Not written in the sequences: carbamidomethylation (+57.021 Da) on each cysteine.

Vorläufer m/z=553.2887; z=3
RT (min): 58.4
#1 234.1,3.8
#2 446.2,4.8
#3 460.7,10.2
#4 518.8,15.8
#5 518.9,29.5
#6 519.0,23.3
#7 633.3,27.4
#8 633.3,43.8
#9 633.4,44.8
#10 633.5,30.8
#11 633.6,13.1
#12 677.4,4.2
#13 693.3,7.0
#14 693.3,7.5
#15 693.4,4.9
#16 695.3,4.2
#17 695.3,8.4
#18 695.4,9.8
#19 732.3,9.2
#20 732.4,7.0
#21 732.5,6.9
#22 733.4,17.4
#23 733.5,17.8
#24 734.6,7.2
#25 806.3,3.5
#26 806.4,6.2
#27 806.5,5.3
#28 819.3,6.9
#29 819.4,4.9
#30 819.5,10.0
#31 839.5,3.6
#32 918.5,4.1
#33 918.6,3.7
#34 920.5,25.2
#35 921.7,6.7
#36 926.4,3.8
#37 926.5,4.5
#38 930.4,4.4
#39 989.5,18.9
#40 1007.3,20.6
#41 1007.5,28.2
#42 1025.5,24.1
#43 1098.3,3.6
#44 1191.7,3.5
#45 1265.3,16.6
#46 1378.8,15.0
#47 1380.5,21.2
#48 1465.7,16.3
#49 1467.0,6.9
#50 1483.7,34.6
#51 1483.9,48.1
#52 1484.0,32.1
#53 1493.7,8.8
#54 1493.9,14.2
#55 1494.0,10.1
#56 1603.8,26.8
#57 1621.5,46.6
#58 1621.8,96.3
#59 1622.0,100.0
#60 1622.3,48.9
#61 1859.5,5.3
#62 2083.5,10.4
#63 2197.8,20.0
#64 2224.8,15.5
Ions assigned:
- 234.1: y2
- 633.4: y6
- 732.3: y7
- 819.5: y8
- 1483.9: y16
- 695.4: b8
- 839.5: b10
- 926.5: b11
- 1025.5: b12
- 733.5: y16-H2O(2+)
- 677.4: b8-H2O
- 1007.5: b12-H2O
- 1493.9: b17-H2O
Leading candidate: SSGGLHGVGSSVTNALSK
P(correct): 90%
Not ruled out: none in contention
Elemental formula: C68H116N22O26
Precursor error: +0.7 ppm
Cleavages seen: 6 of 17
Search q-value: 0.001
Measured neutral mass: 1656.844 Da
Stretches of unproven order: G3-V8, G9-S10, T13-L16, S17-K18

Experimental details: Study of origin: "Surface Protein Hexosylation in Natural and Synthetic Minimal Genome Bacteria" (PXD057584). Organisms in this study: Mycoplasmoides genitalium G37 and Mycoplasma mycoides subsp. capri str. GM12. Stationary-phase cells grown in SP4 with maltose, PBS-washed, osmotically lysed, membranes pelleted at 36,000 x g; Rapigest, reduction/alkylation, trypsin/Lys-C digest, C18 cleanup; nanoLC C18 on Orbitrap Velos Pro, top-18 CID DDA. Sample conditions: strain: JCVI-Syn3A; material: membrane-enriched cell fraction; genotype: synthetic minimal genome; medium: SP4 medium with 3 mg/mL maltose; time: stationary phase; extract: trypsin/Lys-C digest, C18 cleanup. Peptides were produced with trypsin as the protease. The instrument used was LTQ Orbitrap Velos Pro. Fragment masses are of low resolution, good to about 0.5 m/z.